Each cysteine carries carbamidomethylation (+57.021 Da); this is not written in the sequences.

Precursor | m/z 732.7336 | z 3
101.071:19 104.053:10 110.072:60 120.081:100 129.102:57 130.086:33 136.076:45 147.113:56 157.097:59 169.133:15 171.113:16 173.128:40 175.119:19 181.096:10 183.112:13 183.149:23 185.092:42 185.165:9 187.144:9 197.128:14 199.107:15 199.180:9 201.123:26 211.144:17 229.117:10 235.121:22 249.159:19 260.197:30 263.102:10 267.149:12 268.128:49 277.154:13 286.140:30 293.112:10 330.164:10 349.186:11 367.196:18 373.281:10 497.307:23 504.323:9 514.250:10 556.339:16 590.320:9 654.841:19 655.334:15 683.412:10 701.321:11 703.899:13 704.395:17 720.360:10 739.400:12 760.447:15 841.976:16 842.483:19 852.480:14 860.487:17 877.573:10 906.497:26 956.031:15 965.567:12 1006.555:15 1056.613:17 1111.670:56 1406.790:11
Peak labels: 147.113 y1 +K | 260.197 y2 +L | 373.281 y3 +L | 187.144 y3^2 | 504.323 y4 +M | 1111.670 y9 | 556.339 y9^2 | 1406.790 y12 +SAH | 703.899 y12^2 | 760.447 y13^2 +I | 841.976 y14^2 +Y | 906.497 y15^2 +E | 956.031 y16^2 +V | 1006.555 y17^2 +T | 185.092 b2 +SP | 286.140 b3 +T | 514.250 b5 +VE | 129.102 y1-H2O | 130.086 y1-NH3 | 268.128 b3-H2O | 367.196 b4-H2O | 157.097 a2 | 171.113 internal PT-CO | 173.128 internal TV-CO | 181.096 internal PT-H2O | 183.112 internal TV-H2O | 199.107 internal PT | 201.123 internal TV | 229.117 internal VE | 235.121 internal HP | 249.159 internal YI-CO | 277.154 internal YI | 293.112 internal EY | 330.164 internal TVE | 739.400 internal PHILFM | 104.053 immonium M | 110.072 immonium H | 120.081 immonium F | 136.076 immonium Y | 704.395 y12^2 isotope | 842.483 y14^2 isotope
Match: SPTVEYISAHPHILFMLLK - high, 99%
Mods: none
Chemical formula: C104H162N24O26S
Calculated monoisotopic mass: 2195.1813 Da
Bond coverage: 11 of 18
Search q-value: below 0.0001
Protein match: Calcium-binding protein 39-like (CAB39L, Q9H9S4)
Neutral mass: 2195.179 Da

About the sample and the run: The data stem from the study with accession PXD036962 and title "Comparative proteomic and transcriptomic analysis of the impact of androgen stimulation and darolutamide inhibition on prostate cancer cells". The analysed material came from Homo sapiens. Sample details: strain: VCaP; material: prostate cancer cell line. Enzyme: trypsin. The instrument was Q Exactive Plus, and the fragmentation method was HCD.